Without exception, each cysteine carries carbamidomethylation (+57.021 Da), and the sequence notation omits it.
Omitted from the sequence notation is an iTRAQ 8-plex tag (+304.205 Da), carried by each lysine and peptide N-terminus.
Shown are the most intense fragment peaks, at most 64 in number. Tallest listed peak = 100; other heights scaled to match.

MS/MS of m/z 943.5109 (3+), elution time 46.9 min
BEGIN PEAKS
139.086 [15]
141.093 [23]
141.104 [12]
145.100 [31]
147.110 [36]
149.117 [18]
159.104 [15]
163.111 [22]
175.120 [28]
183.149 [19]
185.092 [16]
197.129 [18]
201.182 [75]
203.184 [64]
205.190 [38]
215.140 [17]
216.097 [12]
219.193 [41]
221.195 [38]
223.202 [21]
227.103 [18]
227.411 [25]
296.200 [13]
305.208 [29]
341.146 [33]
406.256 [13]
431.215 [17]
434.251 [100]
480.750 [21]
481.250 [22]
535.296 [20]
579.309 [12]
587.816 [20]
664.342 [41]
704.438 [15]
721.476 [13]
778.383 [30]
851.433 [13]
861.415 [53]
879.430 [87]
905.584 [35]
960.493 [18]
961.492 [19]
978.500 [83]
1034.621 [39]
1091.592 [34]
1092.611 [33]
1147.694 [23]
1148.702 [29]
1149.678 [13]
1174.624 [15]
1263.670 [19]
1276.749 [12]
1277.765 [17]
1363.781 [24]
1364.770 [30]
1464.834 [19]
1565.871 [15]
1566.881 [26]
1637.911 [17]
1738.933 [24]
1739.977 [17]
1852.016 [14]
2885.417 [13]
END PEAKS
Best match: ETEGGTVLTATTSELEAINKR (99%)
Modified residues: only the fixed ones | Elemental formula: C106[13C]14H206N32[15N]2O43 | Theoretical neutral mass: 2827.5388 Da | Mass error: -9.9 ppm | Cleavages seen: 15 of 20 | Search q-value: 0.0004 | Measured neutral mass: 2827.511 Da | Order taken from the database: T9-A10, A17-K20
Peak assignments: 434.25 (b1+); 879.43 (b6+); 978.50 (b7+); 861.42 (b6-H2O+); 664.34 (b3+); 1034.62 (y6+); 905.58 (y5+); 1091.59 (b8+); 778.38 (b5+); 1148.70 (y7+ isotope); 175.12 (y1+); 1566.88 (y11+ isotope); 1363.78 (y9+); 1147.69 (y7+); 535.30 (b2+); 1263.67 (b10+); 1464.83 (y10+); 961.49 (b7-H2O+ isotope); 960.49 (b7-H2O+); 197.13 (int LT-H2O); 215.14 (int LT); 431.22 (int TSEL); 1565.87 (y11+); 704.44 (y3-NH3+); 1174.62 (b9-H2O+); 406.26 (a1+); 851.43 (a6+); 1276.75 (y8+); 216.10 (int GGT)

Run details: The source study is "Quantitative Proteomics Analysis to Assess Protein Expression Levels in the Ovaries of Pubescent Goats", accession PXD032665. The sample comes from Capra hircus. Sample details: strain: Anhui white goat; material: ovary; itraq mix: prepubertal and pubertal ovaries. The protease here was trypsin. MS/MS acquired on Q Exactive HF.